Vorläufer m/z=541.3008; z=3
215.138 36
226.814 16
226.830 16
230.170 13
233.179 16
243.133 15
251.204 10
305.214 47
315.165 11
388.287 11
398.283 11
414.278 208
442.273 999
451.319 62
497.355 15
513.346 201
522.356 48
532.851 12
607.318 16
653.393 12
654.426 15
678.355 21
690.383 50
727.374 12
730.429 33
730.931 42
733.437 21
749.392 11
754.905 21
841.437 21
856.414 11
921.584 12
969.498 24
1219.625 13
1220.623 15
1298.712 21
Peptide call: LEALREEQMAK[+304.2071]
Est. probability: 0.90
Mods: a TMTpro tag on K11 | Chemical formula: C63[13C]7H121N17[15N]2O22S | Precursor error: -1.5 ppm | Intensity explained: 16% | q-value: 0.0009 | Observed mass: 1620.881 Da
Peaks accounted for: 451.319 (y1), 690.383 (y9^2+), 522.356 (y2), 305.214 (tag ion), 215.138 (a2), 969.498 (b8), 841.437 (b7), 754.905 (y10^2+), 243.133 (b2), 653.393 (y3)

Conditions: Proteolysis was carried out with trypsin. Data were collected on Orbitrap Fusion Lumos.